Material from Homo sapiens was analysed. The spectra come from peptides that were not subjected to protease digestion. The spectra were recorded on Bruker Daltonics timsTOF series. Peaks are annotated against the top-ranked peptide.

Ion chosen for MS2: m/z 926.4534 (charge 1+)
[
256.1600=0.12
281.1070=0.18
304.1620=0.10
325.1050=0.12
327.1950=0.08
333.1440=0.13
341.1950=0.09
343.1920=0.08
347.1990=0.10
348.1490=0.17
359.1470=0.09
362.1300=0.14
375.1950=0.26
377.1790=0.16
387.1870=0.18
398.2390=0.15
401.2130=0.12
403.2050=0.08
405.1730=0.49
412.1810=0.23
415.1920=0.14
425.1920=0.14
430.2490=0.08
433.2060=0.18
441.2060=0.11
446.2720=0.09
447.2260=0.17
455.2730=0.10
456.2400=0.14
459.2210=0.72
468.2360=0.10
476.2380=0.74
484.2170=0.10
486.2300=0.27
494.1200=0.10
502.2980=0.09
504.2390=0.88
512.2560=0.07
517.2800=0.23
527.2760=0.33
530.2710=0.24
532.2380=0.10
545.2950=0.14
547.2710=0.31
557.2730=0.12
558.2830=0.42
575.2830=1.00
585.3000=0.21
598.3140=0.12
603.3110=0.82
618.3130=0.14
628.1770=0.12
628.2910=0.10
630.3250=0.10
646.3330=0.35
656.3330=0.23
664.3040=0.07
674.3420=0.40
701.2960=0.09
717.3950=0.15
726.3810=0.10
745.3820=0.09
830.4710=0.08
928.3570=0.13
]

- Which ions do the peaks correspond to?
  y7 726.38
b3 348.15
b4 405.17
b5 504.24
b6 603.31
b7 674.34
b8 745.38
b5-H2O 486.23
b6-H2O 585.30
b7-H2O 656.33
a4 377.18
a8 717.40
int(GVV) 256.16
int(FGV) 304.16
int(GVVA) 327.20
int(EFGV) 433.21

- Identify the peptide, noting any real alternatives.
  AEFGVVAAY [very strong, 99%]

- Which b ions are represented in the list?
  b3, b4, b5, b6, b7 and b8.

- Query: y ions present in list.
  y7.

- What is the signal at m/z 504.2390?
  The peak at m/z 504.2390 is b5: the first 5 residues (AEFGV), charge 1+.

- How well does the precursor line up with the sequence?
  Calculated m/z: 926.4618; error: -9.1 ppm.